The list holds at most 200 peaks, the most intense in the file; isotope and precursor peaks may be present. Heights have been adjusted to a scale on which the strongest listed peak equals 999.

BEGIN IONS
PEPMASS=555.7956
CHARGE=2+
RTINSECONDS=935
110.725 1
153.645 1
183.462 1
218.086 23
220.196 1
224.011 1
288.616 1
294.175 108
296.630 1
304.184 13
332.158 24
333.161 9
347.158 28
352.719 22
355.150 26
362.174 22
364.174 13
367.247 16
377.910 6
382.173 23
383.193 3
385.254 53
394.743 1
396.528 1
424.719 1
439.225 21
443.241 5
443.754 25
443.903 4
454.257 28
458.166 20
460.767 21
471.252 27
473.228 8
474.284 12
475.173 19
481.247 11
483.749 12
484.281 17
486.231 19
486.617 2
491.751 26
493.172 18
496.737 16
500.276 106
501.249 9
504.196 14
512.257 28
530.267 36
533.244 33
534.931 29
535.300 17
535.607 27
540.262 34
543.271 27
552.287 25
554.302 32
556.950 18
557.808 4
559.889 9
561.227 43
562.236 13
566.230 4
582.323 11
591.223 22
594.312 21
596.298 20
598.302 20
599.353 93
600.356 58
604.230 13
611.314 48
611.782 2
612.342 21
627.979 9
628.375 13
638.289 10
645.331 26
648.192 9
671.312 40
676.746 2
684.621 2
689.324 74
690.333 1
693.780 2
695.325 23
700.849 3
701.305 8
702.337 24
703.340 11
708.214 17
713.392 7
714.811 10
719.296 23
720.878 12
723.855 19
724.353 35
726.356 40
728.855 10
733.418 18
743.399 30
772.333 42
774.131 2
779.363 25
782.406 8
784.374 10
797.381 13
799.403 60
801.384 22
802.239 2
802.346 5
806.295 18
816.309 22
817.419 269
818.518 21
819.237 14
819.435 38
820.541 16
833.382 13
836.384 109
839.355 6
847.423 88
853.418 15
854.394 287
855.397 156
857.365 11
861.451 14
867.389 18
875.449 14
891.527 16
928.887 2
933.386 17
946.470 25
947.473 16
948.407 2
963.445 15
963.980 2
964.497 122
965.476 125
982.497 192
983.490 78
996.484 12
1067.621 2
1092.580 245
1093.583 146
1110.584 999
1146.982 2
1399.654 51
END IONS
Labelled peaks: y2 +FK at 294.175; y3 +W[Dioxidation] at 512.257; y4 +V at 611.314; y5 +D at 726.356; y6 +A at 797.381; y7 +G at 854.394; y8 +K at 982.497; y8++ at 491.751; b4 at 385.254; b5 +D at 500.276; b6 +V at 599.353; b7 +W[Dioxidation] at 817.419; b8 +F at 964.497; y6-H2O at 779.363; y7-H2O at 836.384; y8-NH3 at 965.476; b4-H2O at 367.247; b6-NH3 at 582.323; b7-H2O at 799.403; b8-H2O at 946.470; b6 isotope at 600.356; y7 isotope at 855.397; b8-H2O isotope at 947.473
Putative peptide: KKGADVW[Dioxidation]FK
Match confidence: probable, 90%
Modified residues: dioxidation on W7
Molecular formula: C52H79N13O14
Calculated mass: 1109.5869 Da
Precursor mass error: -9.3 ppm
Share of listed intensity explained: 37%
Bond coverage: 8 of 8
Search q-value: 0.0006
Protein: Protein S100-A8 (S100A8, P05109)
Residues: 48-56
Observed mass: 1109.577 Da
Order not shown by the fragments: none

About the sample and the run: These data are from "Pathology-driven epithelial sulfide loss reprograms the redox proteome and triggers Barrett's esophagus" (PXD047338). This one is from Homo sapiens. Recorded for this sample: material: esophageal biopsy. The digestion used trypsin. Acquisition instrument: timsTOF Pro 2.